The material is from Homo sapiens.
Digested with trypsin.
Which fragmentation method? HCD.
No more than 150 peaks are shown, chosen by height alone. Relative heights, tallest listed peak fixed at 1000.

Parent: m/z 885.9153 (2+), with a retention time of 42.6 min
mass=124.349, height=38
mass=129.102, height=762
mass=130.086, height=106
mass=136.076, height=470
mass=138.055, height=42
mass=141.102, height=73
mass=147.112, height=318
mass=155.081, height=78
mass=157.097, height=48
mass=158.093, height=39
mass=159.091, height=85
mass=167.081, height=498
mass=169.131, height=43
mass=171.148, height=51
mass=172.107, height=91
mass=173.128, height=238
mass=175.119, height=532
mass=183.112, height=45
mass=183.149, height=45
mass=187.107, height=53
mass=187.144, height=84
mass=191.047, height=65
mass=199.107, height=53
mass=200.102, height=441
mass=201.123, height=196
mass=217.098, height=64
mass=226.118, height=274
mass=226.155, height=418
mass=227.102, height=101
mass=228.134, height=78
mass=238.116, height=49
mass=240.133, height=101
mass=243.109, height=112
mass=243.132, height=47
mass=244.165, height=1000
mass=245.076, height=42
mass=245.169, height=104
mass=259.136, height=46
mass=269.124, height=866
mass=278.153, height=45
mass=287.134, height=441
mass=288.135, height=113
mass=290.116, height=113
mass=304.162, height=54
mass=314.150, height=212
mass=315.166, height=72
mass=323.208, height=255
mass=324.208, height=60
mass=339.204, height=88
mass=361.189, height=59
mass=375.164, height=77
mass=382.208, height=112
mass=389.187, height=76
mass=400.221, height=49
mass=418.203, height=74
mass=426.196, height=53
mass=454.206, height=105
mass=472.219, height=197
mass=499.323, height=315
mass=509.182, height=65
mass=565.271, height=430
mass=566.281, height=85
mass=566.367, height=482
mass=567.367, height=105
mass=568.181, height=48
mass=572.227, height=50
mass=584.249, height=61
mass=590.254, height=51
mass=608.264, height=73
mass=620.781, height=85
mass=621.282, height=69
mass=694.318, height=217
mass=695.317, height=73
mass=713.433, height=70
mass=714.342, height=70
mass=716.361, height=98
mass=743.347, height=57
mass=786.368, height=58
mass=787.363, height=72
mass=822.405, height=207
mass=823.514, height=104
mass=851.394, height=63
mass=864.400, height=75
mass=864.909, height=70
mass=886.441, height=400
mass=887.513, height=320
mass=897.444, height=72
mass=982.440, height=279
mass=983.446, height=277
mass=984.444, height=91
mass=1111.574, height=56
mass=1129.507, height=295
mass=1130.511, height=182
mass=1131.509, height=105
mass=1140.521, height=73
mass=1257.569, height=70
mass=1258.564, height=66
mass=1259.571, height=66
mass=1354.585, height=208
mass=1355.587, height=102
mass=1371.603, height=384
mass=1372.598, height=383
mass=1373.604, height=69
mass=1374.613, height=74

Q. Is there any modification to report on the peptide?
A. Yes, it has carbamylation on the N-terminus and carbamidomethylation on C8.

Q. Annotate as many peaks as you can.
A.
mz,ion
158.093,y1-NH3
172.107,a2
175.119,y1
200.102,b2
259.136,a3
269.124,b3-H2O
287.134,b3
288.135,b3 iso1
304.162,y2
315.166,int. SIN
382.208,b4-H2O
400.221,b4
418.203,y3
565.271,y4
620.781,y9-NH3 2+
621.282,y9-NH3 2+ iso1
694.318,y5
695.317,y5 iso1
786.368,y12 2+
822.405,y6
982.440,y7
983.446,y7 iso1
984.444,y7 iso2
1129.507,y8
1130.511,y8 iso1
1131.509,y8 iso2
1257.569,y9
1258.564,y9 iso1
1259.571,y9 iso2
1354.585,y10-NH3
1355.587,y10-NH3 iso1
1371.603,y10
1372.598,y10 iso1
1373.604,y10 iso2
1374.613,y10 iso3

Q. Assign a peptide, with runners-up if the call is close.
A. [Carbamyl]-GVSINQFC[Carbamidomethyl]KEFNER - 99%

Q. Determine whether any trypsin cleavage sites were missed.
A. Yes; the enzyme missed 1, after K9.

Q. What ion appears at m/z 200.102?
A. m/z 200.102, ion b2, the first 2 residues (GV), charge 1+.